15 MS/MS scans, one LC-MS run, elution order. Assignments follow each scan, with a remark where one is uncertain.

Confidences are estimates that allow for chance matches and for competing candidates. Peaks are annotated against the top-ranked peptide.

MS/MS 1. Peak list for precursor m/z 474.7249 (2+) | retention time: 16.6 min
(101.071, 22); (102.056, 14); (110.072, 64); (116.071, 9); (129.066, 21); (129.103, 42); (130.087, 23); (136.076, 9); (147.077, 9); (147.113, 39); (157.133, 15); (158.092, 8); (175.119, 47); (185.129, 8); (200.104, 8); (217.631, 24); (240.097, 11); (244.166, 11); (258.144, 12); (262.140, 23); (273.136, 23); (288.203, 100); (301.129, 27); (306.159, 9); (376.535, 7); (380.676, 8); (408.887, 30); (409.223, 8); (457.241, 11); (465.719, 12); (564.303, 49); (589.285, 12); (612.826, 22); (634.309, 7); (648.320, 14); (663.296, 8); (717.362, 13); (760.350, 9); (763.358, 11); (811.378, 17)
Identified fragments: 147.11 y1 +K; 262.14 y2 +D; 648.32 y6; 811.38 y7 +Y; 301.13 b2 +HY; 129.10 y1-H2O; 130.09 y1-NH3; 273.14 a2; 465.72 parent-H2O(2+); 258.14 internal-GTV; 110.07 H immonium; 136.08 Y immonium
Rank 1: HYQ(deam)GTVDK (0.95)
Formula: C41H61N11O15
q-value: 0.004
From protein: Syntaxin-binding protein 1 (STXBP1, P61764)
Residues whose order the peaks leave open: Q3-V6

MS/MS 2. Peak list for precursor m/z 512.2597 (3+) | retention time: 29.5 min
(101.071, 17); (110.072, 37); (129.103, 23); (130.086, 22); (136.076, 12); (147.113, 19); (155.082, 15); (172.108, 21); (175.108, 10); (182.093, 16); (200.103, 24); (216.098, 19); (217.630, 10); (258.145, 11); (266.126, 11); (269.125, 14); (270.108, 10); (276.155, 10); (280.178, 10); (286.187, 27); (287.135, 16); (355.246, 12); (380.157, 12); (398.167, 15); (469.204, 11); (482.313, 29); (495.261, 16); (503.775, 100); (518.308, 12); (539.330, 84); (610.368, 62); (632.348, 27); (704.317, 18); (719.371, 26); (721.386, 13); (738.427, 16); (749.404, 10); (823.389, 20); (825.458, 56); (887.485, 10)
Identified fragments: 147.11 y1 +K; 704.32 y8; 355.25 b3 +RVV; 518.31 b4 +Y; 632.35 b5 +N; 129.10 y1-H2O; 130.09 y1-NH3; 101.07 Q immonium; 136.08 Y immonium
Rank 1: RVVYNAQGPN(deam)GSSGK (0.70)

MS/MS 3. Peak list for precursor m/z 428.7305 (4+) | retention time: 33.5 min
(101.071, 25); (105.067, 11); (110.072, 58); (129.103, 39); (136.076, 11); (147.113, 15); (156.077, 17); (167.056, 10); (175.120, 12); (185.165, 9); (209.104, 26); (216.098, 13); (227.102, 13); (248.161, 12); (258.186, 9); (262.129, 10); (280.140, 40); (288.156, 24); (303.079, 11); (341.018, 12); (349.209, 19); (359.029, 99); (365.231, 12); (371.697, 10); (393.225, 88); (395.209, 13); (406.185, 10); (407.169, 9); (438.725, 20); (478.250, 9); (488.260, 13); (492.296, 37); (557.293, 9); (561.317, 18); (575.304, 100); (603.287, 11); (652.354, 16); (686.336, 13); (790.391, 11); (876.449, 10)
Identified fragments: 156.08 y1 +H; 652.35 y6; 395.21 y7(2+) +H; 876.45 y8 +S; 438.73 y8(2+); 488.26 y9(2+) +V; 406.19 b4-H2O; 407.17 b4-NH3; 101.07 a1; 478.25 internal-HSRP; 110.07 H immonium
Rank 1: QGTHITVVSHSRPVGH (0.90)
Formula: C73H118N26O22
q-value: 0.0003
From protein: Pyruvate dehydrogenase E1 component subunit beta, mitochondrial (PDHB, P11177)
Residues whose order the peaks leave open: Q1-V7, S11-G15

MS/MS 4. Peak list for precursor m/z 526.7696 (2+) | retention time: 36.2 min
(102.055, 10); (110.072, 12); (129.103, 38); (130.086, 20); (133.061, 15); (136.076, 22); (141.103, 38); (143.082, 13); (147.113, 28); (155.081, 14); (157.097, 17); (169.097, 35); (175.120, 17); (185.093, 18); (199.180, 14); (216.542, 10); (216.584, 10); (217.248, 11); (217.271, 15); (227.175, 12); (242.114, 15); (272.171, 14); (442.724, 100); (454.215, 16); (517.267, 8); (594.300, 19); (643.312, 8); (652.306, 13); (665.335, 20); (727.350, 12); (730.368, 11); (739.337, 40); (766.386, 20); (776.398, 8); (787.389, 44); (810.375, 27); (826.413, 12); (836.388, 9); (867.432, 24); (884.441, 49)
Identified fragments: 175.12 y1 +R; 272.17 y2 +P; 730.37 y6; 787.39 y7 +G; 884.44 y8 +P; 442.72 y8(2+); 169.10 b2 +PA; 141.10 a2
Rank 1: PAPGGC(cam)IQPR (0.99)
Formula: C44H73N15O13S
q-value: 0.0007
From protein: Calcium/calmodulin-dependent protein kinase kinase 2 (CAMKK2, Q96RR4)
Residues whose order the peaks leave open: P1-A2, G5-Q8

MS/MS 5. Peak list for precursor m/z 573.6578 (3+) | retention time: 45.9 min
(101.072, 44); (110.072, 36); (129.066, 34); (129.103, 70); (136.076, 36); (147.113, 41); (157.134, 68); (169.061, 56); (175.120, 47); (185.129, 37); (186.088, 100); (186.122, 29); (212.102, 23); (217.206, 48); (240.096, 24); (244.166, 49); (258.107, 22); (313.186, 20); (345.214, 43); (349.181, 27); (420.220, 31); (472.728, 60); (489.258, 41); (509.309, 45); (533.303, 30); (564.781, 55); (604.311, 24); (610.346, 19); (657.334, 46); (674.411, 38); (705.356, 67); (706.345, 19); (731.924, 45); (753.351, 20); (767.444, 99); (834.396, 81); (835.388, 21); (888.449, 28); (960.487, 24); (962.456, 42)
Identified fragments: 147.11 y1 +K; 244.17 y2 +P; 509.31 y5 +PPA; 674.41 y13(2+); 731.92 y14(2+) +N(deam); 767.44 y15(2+) +A; 186.09 b2 +GQ; 129.10 y1-H2O; 169.06 b2-NH3; 240.10 b3-NH3; 258.11 internal-AN(deam)A; 101.07 Q immonium
Rank 1: GQAN(deam)ATRIPAKTPPAPK (0.40)

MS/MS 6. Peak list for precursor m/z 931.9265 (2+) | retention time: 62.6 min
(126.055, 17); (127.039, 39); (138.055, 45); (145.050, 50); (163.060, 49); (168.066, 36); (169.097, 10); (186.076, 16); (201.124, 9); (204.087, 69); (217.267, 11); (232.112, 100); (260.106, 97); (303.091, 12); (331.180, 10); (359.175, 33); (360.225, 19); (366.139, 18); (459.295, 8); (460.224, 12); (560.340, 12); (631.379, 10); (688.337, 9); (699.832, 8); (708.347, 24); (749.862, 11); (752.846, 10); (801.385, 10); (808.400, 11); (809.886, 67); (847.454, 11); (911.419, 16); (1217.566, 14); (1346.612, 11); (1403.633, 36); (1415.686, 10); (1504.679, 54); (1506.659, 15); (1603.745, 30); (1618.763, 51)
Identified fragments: 360.23 y3 +NVK; 459.30 y4 +V; 560.34 y5 +T; 631.38 y6 +A; 847.45 y8 +SE; 1217.57 y12; 1346.61 y13 +E; 1403.63 y14 +G; 1504.68 y15 +T; 752.85 y15(2+); 1603.75 y16 +V; 260.11 b2 +C(cam)V; 359.18 b3 +V; 460.22 b4 +T; 232.11 a2; 331.18 a3; 201.12 internal-VT
Rank 1: C(cam)VVTGED(-h2o)GSESEATVNVK (0.55); alternatively C(cam)VVTGEDGSE(-h2o)SEATVNVK (0.15); alternatively C(cam)VVTGEDGS(-h2o)ESEATVNVK (0.15)
From protein: Neural cell adhesion molecule 1 (NCAM1, P13591)

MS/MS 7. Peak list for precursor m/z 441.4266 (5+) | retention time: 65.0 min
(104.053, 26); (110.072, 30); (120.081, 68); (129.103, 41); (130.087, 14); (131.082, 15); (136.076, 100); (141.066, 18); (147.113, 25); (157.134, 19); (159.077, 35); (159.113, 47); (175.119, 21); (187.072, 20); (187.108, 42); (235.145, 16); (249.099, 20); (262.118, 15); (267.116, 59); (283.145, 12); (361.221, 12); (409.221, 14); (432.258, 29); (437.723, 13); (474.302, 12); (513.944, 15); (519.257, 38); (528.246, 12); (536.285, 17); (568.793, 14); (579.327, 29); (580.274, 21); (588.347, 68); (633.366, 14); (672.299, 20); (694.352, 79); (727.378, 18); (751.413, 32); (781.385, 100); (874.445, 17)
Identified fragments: 147.11 y1 +K; 513.94 y14(3+); 262.12 b2 +FN; 129.10 y1-H2O; 130.09 y1-NH3; 110.07 H immonium; 120.08 F immonium
Rank 1: FNTSDVSAIEKNKEGLHN(deam)AK (0.25); alternatively FNTSDVSAIEKN(deam)KEGLHNAK (0.20)

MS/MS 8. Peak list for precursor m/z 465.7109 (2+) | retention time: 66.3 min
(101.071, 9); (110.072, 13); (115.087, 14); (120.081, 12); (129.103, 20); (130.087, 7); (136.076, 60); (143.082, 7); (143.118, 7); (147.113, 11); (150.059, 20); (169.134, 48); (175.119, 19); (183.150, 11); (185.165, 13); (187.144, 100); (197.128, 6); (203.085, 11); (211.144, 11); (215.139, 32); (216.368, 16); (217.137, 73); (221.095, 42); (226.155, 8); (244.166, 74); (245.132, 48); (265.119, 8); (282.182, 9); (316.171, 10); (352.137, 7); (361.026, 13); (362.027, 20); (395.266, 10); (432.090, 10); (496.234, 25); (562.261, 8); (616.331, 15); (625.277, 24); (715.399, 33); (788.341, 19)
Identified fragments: 175.12 y1 +R; 496.23 y4 +AFC; 625.28 y5 +E; 788.34 y6 +Y; 143.08 b2 +AA; 115.09 a2; 120.08 F immonium; 136.08 Y immonium
Rank 1: AAYEAFCR (0.80)

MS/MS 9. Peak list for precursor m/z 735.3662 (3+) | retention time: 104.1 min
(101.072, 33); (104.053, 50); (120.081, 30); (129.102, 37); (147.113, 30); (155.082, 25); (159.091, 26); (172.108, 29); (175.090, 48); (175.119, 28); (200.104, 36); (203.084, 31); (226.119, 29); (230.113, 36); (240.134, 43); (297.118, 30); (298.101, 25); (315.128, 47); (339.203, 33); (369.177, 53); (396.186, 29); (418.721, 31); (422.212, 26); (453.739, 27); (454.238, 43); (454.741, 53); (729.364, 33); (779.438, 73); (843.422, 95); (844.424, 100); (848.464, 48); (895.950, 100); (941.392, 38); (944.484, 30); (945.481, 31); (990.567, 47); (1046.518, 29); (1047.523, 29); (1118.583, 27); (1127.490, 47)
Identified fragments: nothing assigned
Rank 1: no confident match

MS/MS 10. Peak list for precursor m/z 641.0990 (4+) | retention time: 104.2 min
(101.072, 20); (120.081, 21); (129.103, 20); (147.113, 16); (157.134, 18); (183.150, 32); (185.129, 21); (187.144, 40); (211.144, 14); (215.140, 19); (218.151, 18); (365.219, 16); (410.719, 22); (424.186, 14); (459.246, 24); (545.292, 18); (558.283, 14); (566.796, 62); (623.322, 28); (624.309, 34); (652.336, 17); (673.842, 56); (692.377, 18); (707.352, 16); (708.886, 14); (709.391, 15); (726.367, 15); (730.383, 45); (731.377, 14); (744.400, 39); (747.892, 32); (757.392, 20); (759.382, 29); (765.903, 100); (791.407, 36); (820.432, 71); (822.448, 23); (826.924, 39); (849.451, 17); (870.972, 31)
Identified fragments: nothing assigned
Rank 1: unassigned

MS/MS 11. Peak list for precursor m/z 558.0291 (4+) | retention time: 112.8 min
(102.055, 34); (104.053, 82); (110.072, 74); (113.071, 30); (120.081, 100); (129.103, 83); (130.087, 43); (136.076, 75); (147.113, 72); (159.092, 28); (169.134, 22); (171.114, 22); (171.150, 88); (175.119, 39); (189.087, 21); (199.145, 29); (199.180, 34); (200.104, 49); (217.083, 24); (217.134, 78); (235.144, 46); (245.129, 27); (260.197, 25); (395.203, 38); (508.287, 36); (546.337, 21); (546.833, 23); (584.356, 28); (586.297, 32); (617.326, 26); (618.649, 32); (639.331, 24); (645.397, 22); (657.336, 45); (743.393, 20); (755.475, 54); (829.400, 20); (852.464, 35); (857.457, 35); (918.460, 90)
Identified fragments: 147.11 y1 +K; 645.40 y6; 639.33 y12(2+); 829.40 y16(2+); 586.30 y17(3+) +V; 618.65 y18(3+) +P; 129.10 y1-H2O; 130.09 y1-NH3; 918.46 y18-H2O(2+); 102.06 E immonium; 104.05 M immonium; 110.07 H immonium; 120.08 F immonium
Rank 1: MPFPVN(deam)HGASSEDTLLKDAAK (0.75)

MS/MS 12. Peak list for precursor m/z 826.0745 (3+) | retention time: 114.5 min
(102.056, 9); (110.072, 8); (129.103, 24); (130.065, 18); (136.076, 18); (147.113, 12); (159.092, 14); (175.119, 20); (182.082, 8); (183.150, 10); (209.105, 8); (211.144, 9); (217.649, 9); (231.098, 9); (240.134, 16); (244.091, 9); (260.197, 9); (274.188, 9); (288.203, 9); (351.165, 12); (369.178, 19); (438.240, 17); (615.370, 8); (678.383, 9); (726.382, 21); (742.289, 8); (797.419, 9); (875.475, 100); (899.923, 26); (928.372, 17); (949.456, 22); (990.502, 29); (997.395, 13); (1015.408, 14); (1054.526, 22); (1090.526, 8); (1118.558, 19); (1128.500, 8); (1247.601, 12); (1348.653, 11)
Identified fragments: 147.11 y1 +K; 260.20 y2 +L; 1090.53 y10; 899.92 y17(2+); 949.46 y18(2+) +V; 1054.53 y20(2+) +PI; 369.18 b3 +EKE(-h2o); 678.38 b6 +PIV; 129.10 y1-H2O; 240.13 b2-H2O; 351.17 b3-H2O; 102.06 a1; 136.08 Y immonium
Rank 1: EKE(-h2o)PIVGSTDYGKDEDSAEALLK (0.25); alternatively E(-h2o)KEPIVGSTDYGKDEDSAEALLK (0.15)

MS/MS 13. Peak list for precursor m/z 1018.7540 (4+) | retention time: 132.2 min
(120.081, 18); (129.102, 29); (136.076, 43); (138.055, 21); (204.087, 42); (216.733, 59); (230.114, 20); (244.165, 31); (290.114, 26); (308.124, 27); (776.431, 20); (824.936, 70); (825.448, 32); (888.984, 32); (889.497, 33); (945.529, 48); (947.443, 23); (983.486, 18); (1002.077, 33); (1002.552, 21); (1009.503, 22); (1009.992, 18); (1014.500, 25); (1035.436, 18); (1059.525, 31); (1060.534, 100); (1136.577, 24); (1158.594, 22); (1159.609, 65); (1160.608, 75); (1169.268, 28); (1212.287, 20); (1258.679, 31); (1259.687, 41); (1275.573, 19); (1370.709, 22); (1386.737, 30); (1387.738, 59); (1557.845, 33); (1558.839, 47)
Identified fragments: 947.44 y8; 1060.53 y9 +I; 1159.61 y10 +V; 824.94 y15(2+); 888.98 y16(2+) +K; 945.53 y17(2+) +L; 1002.08 y18(2+) +I; 308.12 b3 +GSY; 1035.44 b18(2+); 129.10 y1-H2O; 290.11 b3-H2O; 1014.50 parent-NH3(4+); 136.08 Y immonium; 1160.61 y10 M+1
Rank 1: GSYMEVEDN(deam)RSQVETDDLILKPGVVHVIDVDRGEEK (0.35); alternatively GSYMEVEDNR(cit)SQVETDDLILKPGVVHVIDVDRGEEK (0.05); alternatively GSYMEVEDNRSQ(deam)VETDDLILKPGVVHVIDVDRGEEK (0.05)

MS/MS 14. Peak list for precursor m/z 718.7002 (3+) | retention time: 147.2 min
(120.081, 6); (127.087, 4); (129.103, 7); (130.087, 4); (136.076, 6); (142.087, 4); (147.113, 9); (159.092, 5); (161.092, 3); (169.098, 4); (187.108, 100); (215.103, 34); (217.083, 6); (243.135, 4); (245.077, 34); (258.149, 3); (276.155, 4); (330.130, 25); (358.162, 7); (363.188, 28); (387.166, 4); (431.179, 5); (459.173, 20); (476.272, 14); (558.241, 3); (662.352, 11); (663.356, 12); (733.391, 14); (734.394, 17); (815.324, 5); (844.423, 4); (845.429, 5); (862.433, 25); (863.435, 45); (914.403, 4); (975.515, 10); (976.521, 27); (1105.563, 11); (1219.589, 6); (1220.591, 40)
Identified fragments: 815.32 y7; 914.40 y8 +V; 136.08 Y immonium; 159.09 W immonium
Rank 1: VYSWNHIILLVSDDHEGR as its M+1 isotope (0.60)

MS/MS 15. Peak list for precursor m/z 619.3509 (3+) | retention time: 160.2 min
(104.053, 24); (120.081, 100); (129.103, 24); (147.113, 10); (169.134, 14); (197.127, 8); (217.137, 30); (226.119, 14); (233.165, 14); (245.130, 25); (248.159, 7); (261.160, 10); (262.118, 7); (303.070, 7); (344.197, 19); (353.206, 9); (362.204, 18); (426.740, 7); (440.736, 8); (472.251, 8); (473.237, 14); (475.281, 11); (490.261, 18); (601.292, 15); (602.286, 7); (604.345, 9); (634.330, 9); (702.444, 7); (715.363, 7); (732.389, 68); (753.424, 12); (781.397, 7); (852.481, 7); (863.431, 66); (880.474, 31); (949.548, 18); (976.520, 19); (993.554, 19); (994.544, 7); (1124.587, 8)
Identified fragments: nothing assigned
Rank 1: no peptide assigned

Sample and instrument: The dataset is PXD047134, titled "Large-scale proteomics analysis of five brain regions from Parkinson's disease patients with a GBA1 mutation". organism=Homo sapiens. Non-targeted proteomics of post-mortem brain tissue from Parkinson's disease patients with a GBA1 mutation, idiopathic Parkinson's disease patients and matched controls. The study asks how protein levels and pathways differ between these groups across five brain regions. Conditions of this sample: material: brain tissue; clinical group: idiopathic Parkinson's disease. Digested with trypsin. Measured on Q Exactive HF (HCD).